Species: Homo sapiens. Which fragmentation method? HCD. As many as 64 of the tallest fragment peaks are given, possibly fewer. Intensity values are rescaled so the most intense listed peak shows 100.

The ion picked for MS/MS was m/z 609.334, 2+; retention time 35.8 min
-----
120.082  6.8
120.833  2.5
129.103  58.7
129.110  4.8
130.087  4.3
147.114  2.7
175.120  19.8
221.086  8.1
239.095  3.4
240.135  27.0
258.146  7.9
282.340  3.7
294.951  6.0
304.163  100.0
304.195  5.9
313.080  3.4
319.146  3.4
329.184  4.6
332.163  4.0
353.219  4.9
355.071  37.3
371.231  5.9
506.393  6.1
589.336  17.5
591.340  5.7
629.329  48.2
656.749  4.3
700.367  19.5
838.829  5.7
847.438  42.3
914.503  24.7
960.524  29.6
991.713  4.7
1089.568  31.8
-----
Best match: KEIFAPLDER
Confidence in the match: 99%
Other contenders: none in contention
Chemical formula: C55H88N14O17; Protein match: Syntaxin-binding protein 6 (STXBP6, Q8NFX7); Species: Homo sapiens; Precursor neutral mass: 1216.653 Da; Order not shown by the fragments: P6-D8
Matched peaks: 304.163 y2 | 629.329 y5 | 847.438 y7 | 1089.568 y9 | 960.524 y8 | 240.135 b2-H2O | 914.503 b8 | 175.120 y1 | 700.367 y6 | 589.336 b5 | 258.146 b2 | 120.082 imm F | 371.231 b3 | 353.219 b3-H2O